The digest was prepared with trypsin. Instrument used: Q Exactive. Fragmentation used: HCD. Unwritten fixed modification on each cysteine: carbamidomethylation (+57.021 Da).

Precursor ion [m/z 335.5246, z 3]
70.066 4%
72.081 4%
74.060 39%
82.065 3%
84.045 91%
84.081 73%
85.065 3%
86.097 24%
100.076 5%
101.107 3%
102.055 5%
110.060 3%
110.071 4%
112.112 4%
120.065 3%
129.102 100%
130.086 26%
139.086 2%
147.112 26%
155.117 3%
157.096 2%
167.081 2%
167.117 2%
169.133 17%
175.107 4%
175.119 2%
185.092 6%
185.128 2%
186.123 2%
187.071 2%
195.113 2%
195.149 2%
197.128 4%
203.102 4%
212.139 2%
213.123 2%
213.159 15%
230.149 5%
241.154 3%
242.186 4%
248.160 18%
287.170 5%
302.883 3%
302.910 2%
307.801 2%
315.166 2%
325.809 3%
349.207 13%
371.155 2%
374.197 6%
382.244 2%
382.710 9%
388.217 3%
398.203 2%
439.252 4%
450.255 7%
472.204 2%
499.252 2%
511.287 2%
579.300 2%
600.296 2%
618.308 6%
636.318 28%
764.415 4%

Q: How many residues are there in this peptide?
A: 9 amino acid residues.

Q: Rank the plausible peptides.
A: [Delta:H(2)C(2)]-TLKGETTTK (85%)

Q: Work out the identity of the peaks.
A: 74.060 -> y1^2, 84.045 -> imm E-H2O, 84.081 -> imm K-NH3, 86.097 -> imm L/I, 100.076 -> a1, 101.107 -> imm K, 102.055 -> imm E, 129.102 -> y1-H2O, 130.086 -> y1-NH3, 147.112 -> y1, 175.107 -> y3^2, 185.128 -> b3^2, 213.159 -> a2, 230.149 -> y2-H2O, 241.154 -> b2, 248.160 -> y2, 315.166 -> int(KGE), 349.207 -> y3, 374.197 -> y7-NH3^2, 382.710 -> y7^2, 439.252 -> y8^2, 450.255 -> y4, 579.300 -> y5, 618.308 -> y6-H2O, 636.318 -> y6, 764.415 -> y7

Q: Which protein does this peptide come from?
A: Immunoglobulin G-binding protein G (spg, P06654, Streptococcus sp.), residues 307 to 315.

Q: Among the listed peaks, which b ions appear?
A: b2 and b3.

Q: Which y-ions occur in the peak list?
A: y1, y2, y3, y4, y5, y6, y7 and y8.